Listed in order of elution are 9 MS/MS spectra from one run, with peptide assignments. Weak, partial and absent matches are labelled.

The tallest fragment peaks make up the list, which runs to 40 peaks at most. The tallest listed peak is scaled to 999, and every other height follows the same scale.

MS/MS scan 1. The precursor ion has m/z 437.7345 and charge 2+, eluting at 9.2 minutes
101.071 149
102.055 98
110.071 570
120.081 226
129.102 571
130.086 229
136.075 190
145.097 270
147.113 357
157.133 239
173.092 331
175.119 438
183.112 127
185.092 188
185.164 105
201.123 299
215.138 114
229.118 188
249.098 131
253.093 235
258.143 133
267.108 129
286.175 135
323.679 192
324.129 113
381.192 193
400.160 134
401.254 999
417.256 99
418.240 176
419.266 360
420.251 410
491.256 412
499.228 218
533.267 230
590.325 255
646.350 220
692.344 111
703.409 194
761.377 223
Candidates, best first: {"LDLDKDR": "85%", "LDLRDDK": "15%"}
Modified residues: none; Formula: C36H63N11O14; Mass error: -1.3 ppm; Bonds covered: 5 of 6; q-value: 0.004; Organism: Arabidopsis thaliana
Annotation (first sequence): y(1) = 175.119, a(2) = 201.123, b(2) = 229.118, y(5)++ = 323.679, y(6)++ = 381.192, y(3) = 418.240, y(4) = 533.267, y(5) = 646.350, y(6) = 761.377

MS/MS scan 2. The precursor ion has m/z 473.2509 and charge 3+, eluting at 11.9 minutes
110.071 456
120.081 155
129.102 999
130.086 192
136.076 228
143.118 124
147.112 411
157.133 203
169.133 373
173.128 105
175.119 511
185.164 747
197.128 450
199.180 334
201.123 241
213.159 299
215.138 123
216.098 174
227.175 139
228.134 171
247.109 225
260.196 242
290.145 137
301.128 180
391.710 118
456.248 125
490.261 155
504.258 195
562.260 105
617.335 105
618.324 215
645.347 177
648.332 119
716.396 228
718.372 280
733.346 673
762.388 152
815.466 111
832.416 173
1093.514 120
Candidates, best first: none found

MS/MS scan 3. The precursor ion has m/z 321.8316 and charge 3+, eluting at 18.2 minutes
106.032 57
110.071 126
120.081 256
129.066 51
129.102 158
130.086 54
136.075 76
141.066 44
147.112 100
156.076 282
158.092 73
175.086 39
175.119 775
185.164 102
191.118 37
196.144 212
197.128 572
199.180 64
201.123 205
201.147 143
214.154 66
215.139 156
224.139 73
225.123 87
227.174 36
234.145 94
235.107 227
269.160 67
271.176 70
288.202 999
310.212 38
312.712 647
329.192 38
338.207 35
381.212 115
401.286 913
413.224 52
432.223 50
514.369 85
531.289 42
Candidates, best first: {"NFAAFTHR": "45%", "ILEDQMSK": "5%"}
Annotation (first sequence): imm H = 110.071, imm F = 120.081, y(1)-NH3 = 158.092, y(1) = 175.119, y(3) = 413.224

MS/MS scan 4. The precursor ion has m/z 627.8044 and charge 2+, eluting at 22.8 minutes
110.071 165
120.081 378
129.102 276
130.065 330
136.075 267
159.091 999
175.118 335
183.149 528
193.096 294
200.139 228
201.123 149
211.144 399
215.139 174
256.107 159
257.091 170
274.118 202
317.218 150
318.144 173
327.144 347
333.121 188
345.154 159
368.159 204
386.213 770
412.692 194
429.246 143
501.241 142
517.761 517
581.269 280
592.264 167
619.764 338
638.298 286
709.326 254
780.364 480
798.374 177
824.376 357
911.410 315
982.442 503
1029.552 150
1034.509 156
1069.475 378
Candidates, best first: {"GYPIWHDPNR": "99%"}
Modified residues: none; Formula: C58H79N17O15; Mass error: +0.1 ppm; Bonds covered: 7 of 9; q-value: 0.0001
Annotation: imm H = 110.071, imm Y = 136.075, imm W = 159.091, y(1) = 175.118, a(2) = 193.096, b(3) = 318.144, y(3) = 386.213, y(6)++ = 412.692, y(4) = 501.241, y(8)++ = 517.761, y(5) = 638.298, y(6) = 824.376, y(8) = 1034.509

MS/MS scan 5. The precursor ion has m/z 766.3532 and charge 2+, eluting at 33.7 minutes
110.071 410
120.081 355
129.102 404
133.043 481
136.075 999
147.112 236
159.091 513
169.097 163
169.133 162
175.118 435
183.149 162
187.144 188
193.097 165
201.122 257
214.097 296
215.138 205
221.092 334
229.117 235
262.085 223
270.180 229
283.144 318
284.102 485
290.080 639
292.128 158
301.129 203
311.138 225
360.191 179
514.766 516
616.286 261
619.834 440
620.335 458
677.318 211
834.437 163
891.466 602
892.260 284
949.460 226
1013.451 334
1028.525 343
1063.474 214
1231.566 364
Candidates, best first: {"WNPATLDEVDDEK": "90%"}
Modified residues: none; Formula: C66H98N16O26; Mass error: +5.2 ppm; Bonds covered: 3 of 12; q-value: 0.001
Annotation: y(1)-H2O = 129.102, y(1) = 147.112, imm W = 159.091, b(2)-NH3 = 284.102, b(2) = 301.129, y(11)++ = 616.286, y(9) = 1063.474, y(11) = 1231.566

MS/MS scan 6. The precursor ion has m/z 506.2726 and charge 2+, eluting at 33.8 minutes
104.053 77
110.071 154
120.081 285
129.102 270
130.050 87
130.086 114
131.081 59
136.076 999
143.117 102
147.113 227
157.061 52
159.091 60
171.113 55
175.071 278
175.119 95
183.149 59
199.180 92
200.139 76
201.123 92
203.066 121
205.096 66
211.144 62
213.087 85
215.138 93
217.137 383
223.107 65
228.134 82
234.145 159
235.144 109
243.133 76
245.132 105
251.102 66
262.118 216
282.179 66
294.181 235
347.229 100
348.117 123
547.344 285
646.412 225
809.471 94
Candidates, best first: {"DSYVSLLSK": "99%"}
Modified residues: none; Formula: C45H74N10O16; Mass error: +2.2 ppm; Bonds covered: 6 of 8; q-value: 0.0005
Annotation: y(1)-H2O = 129.102, y(1)-NH3 = 130.086, imm Y = 136.076, y(1) = 147.113, a(2) = 175.071, int SL = 201.123, b(2) = 203.066, int SY-CO = 223.107, y(2) = 234.145, int SY = 251.102, y(3) = 347.229, b(3)-H2O = 348.117, y(5) = 547.344, y(6) = 646.412, y(7) = 809.471

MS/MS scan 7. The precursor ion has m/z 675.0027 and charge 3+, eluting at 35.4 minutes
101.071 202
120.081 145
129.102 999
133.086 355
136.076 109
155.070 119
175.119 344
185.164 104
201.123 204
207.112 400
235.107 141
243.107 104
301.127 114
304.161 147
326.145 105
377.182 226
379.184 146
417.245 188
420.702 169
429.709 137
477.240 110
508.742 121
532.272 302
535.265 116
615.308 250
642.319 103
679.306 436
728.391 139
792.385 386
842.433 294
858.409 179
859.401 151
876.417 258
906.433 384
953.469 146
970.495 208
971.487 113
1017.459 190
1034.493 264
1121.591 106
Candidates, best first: {"SFKPNNSTIQNLM[+15.9949]DIER": "99%"}
Modified residues: oxidation on M13; Formula: C85H139N25O30S; Mass error: +1.1 ppm; Bonds covered: 10 of 16; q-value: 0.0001
Annotation: imm Q = 101.071, imm F = 120.081, y(1) = 175.119, a(2) = 207.112, b(2) = 235.107, int QN = 243.107, y(2) = 304.161, int PNN = 326.145, b(7)-H2O++ = 379.184, y(3) = 417.245, b(8)-H2O++ = 429.709, y(8)-H2O++ = 508.742, y(4) = 532.272, y(5)-CH4SO = 615.308, y(5) = 679.306, y(6)-CH4SO = 728.391, y(6) = 792.385, y(7)-CH4SO = 842.433, b(8)-H2O = 858.409, b(8)-NH3 = 859.401, b(8) = 876.417, y(7) = 906.433, y(8)-CH4SO = 970.495, b(9)-H2O = 971.487, y(8)-NH3 = 1017.459, y(8) = 1034.493

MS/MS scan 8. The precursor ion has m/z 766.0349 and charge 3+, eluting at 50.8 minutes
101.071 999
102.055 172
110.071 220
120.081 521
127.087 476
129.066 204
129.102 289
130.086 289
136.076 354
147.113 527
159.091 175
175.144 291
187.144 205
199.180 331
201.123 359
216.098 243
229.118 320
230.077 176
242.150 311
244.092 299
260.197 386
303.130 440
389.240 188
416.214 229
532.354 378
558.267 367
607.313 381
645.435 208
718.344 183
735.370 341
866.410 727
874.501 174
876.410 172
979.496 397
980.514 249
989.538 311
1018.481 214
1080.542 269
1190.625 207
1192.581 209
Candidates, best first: {"SSQINDAGSIDQTLMQSMELK": "99%"}
Modified residues: none; Formula: C93H158N26O37S2; Mass error: +4.6 ppm; Bonds covered: 10 of 20; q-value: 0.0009; Organism: Arabidopsis thaliana
Annotation: imm Q = 101.071, imm E = 102.055, y(1)-H2O = 129.102, y(1)-NH3 = 130.086, y(1) = 147.113, int AGS = 216.098, int DAG = 244.092, y(2) = 260.197, b(3) = 303.130, y(3) = 389.240, b(4) = 416.214, y(5) = 607.313, y(6)-NH3 = 718.344, y(6) = 735.370, y(7) = 866.410, y(8) = 979.496, y(9) = 1080.542

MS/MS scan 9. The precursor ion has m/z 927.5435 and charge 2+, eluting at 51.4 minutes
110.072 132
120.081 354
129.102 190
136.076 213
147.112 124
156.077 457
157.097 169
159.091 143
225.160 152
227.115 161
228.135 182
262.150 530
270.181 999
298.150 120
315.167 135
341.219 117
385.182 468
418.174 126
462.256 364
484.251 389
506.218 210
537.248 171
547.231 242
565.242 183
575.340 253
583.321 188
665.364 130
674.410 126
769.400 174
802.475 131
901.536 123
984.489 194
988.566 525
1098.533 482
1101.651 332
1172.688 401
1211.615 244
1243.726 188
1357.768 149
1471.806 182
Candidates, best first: {"GVILNNAAISVQVLSIDK": "99%"}
Modified residues: none; Formula: C82H144N22O26; Mass error: +5.5 ppm; Bonds covered: 13 of 17; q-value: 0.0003
Annotation: a(2) = 129.102, y(1) = 147.112, b(2) = 157.097, int LN = 228.135, b(3) = 270.181, int SVQ = 315.167, int ILN = 341.219, y(4) = 462.256, y(5) = 575.340, b(7)-NH3 = 665.364, y(6) = 674.410, y(8) = 901.536, y(9) = 988.566, y(10) = 1101.651, y(11) = 1172.688, y(12) = 1243.726, y(13) = 1357.768, y(14) = 1471.806

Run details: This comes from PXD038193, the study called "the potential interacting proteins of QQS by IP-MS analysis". Derived from Arabidopsis thaliana. Conditions of this sample: material: anthers; time: flower stage 12-15; genotype: QQS overexpression (35S:QQS-Flag); extract: anti-FLAG immunoprecipitation. The digesting enzyme was trypsin. Acquisition: HCD on LTQ.